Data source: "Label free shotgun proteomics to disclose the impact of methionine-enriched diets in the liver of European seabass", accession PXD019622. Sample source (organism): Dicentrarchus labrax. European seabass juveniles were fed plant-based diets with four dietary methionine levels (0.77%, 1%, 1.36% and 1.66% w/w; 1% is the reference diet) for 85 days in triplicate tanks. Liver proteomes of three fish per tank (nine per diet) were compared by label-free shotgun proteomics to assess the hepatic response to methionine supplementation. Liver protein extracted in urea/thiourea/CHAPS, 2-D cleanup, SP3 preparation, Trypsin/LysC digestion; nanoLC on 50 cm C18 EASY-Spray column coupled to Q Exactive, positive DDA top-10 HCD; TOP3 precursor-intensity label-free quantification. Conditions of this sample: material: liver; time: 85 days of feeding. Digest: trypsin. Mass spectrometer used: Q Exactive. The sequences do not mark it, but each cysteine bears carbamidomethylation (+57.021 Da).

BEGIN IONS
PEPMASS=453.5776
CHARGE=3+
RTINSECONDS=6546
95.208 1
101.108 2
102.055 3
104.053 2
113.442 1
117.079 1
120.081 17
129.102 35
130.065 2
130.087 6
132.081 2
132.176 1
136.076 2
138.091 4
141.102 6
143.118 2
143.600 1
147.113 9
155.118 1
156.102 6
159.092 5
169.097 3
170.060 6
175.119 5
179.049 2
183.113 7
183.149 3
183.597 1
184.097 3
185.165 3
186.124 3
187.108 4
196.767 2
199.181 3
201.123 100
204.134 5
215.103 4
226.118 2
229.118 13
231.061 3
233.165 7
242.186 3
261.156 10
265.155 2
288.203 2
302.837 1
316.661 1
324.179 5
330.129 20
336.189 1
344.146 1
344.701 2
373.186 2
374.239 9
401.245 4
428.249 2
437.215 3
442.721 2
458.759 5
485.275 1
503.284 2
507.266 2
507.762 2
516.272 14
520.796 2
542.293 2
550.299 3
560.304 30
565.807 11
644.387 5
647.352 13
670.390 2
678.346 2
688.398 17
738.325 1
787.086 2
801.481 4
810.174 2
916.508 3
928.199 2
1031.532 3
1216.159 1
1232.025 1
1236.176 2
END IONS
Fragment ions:
147.113 → y1 +K
204.134 → y2 +G
261.156 → y3 +G
374.239 → y4 +L
503.284 → y5 +E
560.304 → y6 +G
688.398 → y7 +K
344.701 → y7(2+)
801.481 → y8 +L
401.245 → y8(2+)
916.508 → y9 +N[+0.9840]
458.759 → y9(2+)
1031.532 → y10 +D
516.272 → y10(2+)
565.807 → y11(2+) +V
229.118 → b2 +DL
129.102 → y1-H2O
130.087 → y1-NH3
186.124 → y2-H2O
187.108 → y2-NH3
485.275 → y5-H2O
542.293 → y6-H2O
670.390 → y7-H2O
336.189 → y7-NH3(2+)
507.266 → y10-H2O(2+)
507.762 → y10-NH3(2+)
201.123 → a2
215.103 → internal VD
231.061 → internal DN[+0.9840]
242.186 → internal LK
330.129 → internal VDN[+0.9840]
344.146 → internal DN[+0.9840]L
428.249 → internal LKGE
101.108 → immonium K
102.055 → immonium E
First choice: DLVDN[+0.9840]LKGELGGK
Chance of being right: 99%
Monoisotopic mass: 1357.7089 Da
Matched intensity: 68%
Bonds covered: 11 of 12
Protein match: Annexin (anxa5b, A0A8C4I3K7)
Residues: 64-76
Species: Dicentrarchus labrax
Observed mass: 1357.711 Da
Order taken from the database: D1-L2